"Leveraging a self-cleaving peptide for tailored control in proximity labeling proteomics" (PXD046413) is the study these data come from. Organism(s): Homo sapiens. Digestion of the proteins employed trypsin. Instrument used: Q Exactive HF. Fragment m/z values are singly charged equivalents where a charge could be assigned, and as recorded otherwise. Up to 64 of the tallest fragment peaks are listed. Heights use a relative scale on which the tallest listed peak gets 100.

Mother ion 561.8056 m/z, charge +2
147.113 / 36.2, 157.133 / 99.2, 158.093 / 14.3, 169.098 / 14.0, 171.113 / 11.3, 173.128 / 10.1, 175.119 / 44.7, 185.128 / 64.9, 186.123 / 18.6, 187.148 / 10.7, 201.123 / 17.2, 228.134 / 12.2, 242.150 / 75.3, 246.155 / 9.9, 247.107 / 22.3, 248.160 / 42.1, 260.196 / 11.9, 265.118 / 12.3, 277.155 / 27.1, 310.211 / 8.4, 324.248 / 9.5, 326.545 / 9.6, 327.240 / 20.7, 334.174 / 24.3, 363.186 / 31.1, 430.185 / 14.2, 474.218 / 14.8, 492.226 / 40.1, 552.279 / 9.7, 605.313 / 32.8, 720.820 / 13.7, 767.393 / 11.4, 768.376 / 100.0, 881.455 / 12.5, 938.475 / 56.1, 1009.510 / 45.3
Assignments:
147.113 y_1+
248.160 y_2+
363.186 y_3+
492.226 y_4+
605.313 y_5+
768.376 y_6+
881.455 y_7+
938.475 y_8+
1009.510 y_9+
185.128 b_2+
242.150 b_3+
474.218 y_4-H2O+
157.133 a_2+
171.113 internal GI
277.155 internal IY
334.174 internal GIY
Call: LAGIYLEDTK, 99%
PTMs: none
Calculated mass: 1121.5968 Da
Bond coverage: 9 of 9
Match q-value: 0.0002
Protein match: Plectin (PLEC, Q15149)
Protein positions: 3494-3503
Neutral mass: 1121.597 Da
Peptide ends: one end was not made by the enzyme
Residues whose order the peaks leave open: none